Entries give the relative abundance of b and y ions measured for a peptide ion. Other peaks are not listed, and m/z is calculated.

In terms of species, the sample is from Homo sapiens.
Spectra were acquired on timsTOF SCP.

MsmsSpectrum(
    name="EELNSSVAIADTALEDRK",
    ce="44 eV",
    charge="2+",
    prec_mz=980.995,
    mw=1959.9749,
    peaks=[
    (372.177, 68.9, "b3"),
    (418.241, 96.7, "y3"),
    (486.219, 54.4, "b4"),
    (573.251, 98.9, "b5"),
    (660.284, 81.1, "b6"),
    (731.405, 41.1, "y6"),
    (759.352, 28.9, "b7"),
    (832.452, 100.0, "y7"),
    (947.479, 85.5, "y8"),
    (1018.516, 68.9, "y9"),
    (1131.600, 70.0, "y10"),
    (1202.638, 42.2, "y11"),
    (1301.622, 74.5, "b13"),
    (1301.706, 88.9, "y12")
]
)

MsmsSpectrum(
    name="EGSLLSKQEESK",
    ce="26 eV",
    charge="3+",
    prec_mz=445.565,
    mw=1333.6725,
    peaks=[
    (234.145, 27.0, "y2"),
    (358.203, 35.2, "b7^2"),
    (363.187, 27.3, "y3"),
    (374.695, 33.6, "y6^2"),
    (418.211, 100.0, "y7^2"),
    (474.753, 61.5, "y8^2"),
    (492.230, 26.4, "y4"),
    (531.295, 30.6, "y9^2"),
    (574.812, 20.3, "y10^2"),
    (603.322, 29.7, "y11^2"),
    (620.289, 32.1, "y5"),
    (748.384, 40.6, "y6"),
    (835.416, 34.3, "y7"),
    (948.500, 13.0, "y8"),
    (972.500, 31.8, "b9"),
    (1061.584, 21.2, "y9")
]
)

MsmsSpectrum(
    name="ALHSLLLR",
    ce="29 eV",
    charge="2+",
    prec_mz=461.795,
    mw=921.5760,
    peaks=[
    (322.187, 26.3, "b3"),
    (401.287, 46.5, "y3"),
    (409.219, 37.3, "b4"),
    (514.371, 81.2, "y4"),
    (522.303, 25.9, "b5"),
    (601.403, 100.0, "y5"),
    (635.388, 53.5, "b6"),
    (738.462, 46.0, "y6")
]
)

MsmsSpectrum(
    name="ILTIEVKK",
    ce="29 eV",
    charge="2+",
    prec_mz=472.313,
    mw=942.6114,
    peaks=[
    (275.208, 83.7, "y2"),
    (374.276, 42.6, "y3"),
    (503.319, 80.6, "y4"),
    (570.350, 55.8, "b5"),
    (616.403, 83.7, "y5"),
    (717.451, 100.0, "y6"),
    (830.535, 57.4, "y7")
]
)

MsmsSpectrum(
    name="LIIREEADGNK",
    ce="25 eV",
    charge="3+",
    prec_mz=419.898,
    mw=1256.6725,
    peaks=[
    (318.177, 43.7, "y3"),
    (433.204, 54.7, "y4"),
    (496.361, 41.6, "b4"),
    (516.259, 100.0, "y9^2"),
    (572.801, 63.1, "y10^2"),
    (633.284, 31.6, "y6"),
    (762.326, 50.5, "y7")
]
)

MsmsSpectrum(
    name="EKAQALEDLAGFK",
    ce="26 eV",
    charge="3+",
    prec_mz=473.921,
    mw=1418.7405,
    peaks=[
    (294.181, 76.2, "y2"),
    (329.182, 100.0, "b3"),
    (351.203, 37.3, "y3"),
    (390.200, 43.2, "y7^2"),
    (422.240, 33.5, "y4"),
    (446.742, 28.1, "y8^2"),
    (457.241, 48.7, "b4"),
    (482.261, 25.4, "y9^2"),
    (528.278, 44.3, "b5"),
    (535.324, 37.3, "y5"),
    (641.362, 26.5, "b6"),
    (650.351, 42.2, "y6"),
    (779.393, 40.0, "y7"),
    (885.431, 35.1, "b8")
]
)

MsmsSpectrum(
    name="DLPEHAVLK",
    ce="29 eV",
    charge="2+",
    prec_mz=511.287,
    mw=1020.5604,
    peaks=[
    (229.118, 7.3, "b2"),
    (260.197, 16.2, "y2"),
    (326.171, 5.7, "b3"),
    (359.265, 14.4, "y3"),
    (430.302, 13.0, "y4"),
    (455.214, 5.2, "b4"),
    (567.361, 34.6, "y5"),
    (592.273, 7.8, "b5"),
    (663.310, 15.1, "b6"),
    (696.404, 37.3, "y6"),
    (762.378, 13.5, "b7"),
    (793.457, 100.0, "y7"),
    (875.462, 6.0, "b8"),
    (906.541, 1.6, "y8")
]
)

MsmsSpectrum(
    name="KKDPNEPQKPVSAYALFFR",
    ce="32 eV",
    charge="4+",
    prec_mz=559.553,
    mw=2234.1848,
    peaks=[
    (322.187, 53.3, "y2"),
    (356.685, 100.0, "b6^2"),
    (372.224, 47.3, "b3"),
    (408.724, 71.6, "y6^2"),
    (469.241, 78.1, "b8^2"),
    (469.256, 60.9, "y3"),
    (469.277, 47.9, "b4"),
    (582.340, 97.0, "y4"),
    (583.320, 34.3, "b5"),
    (585.819, 39.1, "y10^2"),
    (649.866, 69.2, "y11^2"),
    (653.377, 69.8, "y5"),
    (710.383, 47.9, "b13^2"),
    (712.362, 45.0, "b6"),
    (809.415, 18.3, "b7"),
    (816.440, 56.8, "y6"),
    (827.433, 34.9, "b15^2"),
    (883.975, 57.4, "b16^2"),
    (937.474, 62.7, "b8"),
    (1170.631, 34.3, "y10"),
    (1298.726, 45.6, "y11")
]
)

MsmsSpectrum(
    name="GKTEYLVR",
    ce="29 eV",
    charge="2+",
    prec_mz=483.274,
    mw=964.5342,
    peaks=[
    (287.171, 66.9, "b3"),
    (416.214, 91.9, "b4"),
    (550.335, 100.0, "y4"),
    (679.377, 57.1, "y5"),
    (780.425, 91.9, "y6")
]
)